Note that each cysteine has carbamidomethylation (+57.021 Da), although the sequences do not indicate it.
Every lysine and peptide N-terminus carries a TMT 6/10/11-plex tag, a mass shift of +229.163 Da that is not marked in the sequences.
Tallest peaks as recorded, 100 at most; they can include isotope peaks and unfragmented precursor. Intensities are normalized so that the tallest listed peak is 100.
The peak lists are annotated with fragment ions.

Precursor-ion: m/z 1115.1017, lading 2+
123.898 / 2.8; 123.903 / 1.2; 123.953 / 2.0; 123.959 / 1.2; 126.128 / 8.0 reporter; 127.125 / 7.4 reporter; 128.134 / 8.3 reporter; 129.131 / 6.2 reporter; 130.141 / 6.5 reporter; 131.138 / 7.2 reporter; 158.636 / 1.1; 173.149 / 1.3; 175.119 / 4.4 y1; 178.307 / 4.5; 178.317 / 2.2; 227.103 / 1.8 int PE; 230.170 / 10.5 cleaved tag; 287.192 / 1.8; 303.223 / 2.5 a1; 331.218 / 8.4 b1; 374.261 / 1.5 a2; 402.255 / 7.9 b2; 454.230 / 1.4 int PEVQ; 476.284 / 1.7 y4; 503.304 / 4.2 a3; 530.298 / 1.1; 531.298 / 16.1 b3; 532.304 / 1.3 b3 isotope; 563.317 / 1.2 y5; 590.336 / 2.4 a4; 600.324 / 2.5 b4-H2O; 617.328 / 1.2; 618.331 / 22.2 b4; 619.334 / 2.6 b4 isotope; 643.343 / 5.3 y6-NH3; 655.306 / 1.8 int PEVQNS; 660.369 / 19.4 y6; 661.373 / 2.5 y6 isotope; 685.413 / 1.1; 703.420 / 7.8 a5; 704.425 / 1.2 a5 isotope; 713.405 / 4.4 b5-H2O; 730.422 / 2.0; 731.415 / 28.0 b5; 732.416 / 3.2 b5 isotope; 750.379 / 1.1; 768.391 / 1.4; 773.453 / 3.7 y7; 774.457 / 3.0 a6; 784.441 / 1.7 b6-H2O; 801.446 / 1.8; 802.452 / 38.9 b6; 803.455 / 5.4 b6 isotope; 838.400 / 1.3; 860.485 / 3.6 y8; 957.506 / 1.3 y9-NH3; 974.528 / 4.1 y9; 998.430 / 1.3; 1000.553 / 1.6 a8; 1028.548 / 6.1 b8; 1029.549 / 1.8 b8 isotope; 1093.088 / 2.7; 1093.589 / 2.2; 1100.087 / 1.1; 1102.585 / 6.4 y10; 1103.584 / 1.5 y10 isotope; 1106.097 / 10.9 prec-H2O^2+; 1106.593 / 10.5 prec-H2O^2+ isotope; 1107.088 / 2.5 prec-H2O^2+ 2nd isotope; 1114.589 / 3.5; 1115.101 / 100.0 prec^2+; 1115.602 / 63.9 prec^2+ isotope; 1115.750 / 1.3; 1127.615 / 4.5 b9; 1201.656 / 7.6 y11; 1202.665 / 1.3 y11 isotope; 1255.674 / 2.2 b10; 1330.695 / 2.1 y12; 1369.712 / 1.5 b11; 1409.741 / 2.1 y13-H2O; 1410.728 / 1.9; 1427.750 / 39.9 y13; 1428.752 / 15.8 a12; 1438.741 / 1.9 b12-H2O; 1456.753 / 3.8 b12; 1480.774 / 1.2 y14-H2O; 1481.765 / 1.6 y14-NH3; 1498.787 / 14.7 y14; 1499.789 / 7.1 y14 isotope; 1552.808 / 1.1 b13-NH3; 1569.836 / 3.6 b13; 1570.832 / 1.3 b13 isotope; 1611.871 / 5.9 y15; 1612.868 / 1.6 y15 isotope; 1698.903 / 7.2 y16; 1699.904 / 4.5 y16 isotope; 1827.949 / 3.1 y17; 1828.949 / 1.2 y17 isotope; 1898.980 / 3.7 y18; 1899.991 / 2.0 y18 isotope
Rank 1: TAESLAPEVQNSIPSSLTR (99%)
Molecular formula: C92[13C]4H162N25[15N]O34 | Monoisotopic mass: 2228.1851 Da | Mass error: +1.7 ppm | Explained intensity: 93% | Bond coverage: 16 of 18 | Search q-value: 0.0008 | Precursor neutral mass: 2228.189 Da | Specificity: one end was not made by the enzyme

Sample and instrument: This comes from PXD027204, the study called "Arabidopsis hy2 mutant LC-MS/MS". Sample species: Arabidopsis thaliana. Sample details: strain: Col-4; material: seedlings; genotype: wild type; medium: half-strength Murashige and Skoog, 1% sucrose, agar; fraction: 5. Proteins were digested with trypsin. The spectra come from Orbitrap Fusion Lumos, and fragmentation was by HCD.